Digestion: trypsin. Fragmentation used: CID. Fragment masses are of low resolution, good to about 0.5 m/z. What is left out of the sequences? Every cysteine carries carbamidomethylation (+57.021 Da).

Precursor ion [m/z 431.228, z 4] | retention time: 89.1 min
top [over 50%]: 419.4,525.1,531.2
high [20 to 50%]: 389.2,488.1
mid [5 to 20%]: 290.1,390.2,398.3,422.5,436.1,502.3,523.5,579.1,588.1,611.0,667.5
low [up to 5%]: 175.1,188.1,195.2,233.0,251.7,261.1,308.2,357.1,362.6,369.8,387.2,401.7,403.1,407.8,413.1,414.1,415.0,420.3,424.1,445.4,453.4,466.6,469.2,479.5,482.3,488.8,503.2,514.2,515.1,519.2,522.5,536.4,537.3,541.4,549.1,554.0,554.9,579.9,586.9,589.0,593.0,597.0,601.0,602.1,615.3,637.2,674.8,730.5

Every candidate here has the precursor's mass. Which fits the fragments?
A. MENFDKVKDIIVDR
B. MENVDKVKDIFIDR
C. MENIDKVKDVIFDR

Selected: A, MENFDKVKDIIVDR. Number of matched b and y ions: 24 for A, 12 for B and 9 for C.

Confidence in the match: 99%
Explained peaks:
531.2  y(13) 3+
525.1  y(13)-H2O 3+
389.2  y(3)
488.1  y(12) 3+ or b(8)-H2O 2+
611.0  b(10) 2+
667.5  b(11) 2+
290.1  y(2)
390.2  y(3) iso1
502.3  y(4)
233.0  a(2)
637.2  b(5)
261.1  b(2)
175.1  y(1)
615.3  y(5)
601.0  y(10) 2+
503.2  y(4) iso1